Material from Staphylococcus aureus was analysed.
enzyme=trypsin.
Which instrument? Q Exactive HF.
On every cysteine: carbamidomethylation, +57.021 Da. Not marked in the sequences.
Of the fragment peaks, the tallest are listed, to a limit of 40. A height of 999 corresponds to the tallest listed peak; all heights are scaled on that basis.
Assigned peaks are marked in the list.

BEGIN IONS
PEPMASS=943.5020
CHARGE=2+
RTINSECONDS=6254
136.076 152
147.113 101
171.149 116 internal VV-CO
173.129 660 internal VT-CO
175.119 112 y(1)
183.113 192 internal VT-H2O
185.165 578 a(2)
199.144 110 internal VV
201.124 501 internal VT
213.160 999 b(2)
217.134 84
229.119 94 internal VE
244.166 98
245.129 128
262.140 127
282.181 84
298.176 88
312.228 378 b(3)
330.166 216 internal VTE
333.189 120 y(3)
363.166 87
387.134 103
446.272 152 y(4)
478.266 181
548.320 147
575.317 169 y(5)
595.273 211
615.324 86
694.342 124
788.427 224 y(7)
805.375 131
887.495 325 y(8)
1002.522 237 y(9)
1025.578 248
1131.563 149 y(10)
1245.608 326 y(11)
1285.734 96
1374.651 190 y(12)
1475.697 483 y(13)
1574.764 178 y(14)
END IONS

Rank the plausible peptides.
1) VLVVTENEDVNVELSAR (prob. 90%)

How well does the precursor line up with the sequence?
The calculated value is m/z 943.4969, and the resulting error is +5.4 ppm.

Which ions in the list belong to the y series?
y1, y3, y4, y5, y7, y8, y9, y10, y11, y12, y13 and y14.

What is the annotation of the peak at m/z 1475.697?
At m/z 1475.697: y(13), corresponding to the last 13 residues (TENEDVNVELSAR), charge 1+.

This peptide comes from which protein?
Large ribosomal subunit protein uL4 (rplD, P61058), residues 152 to 168.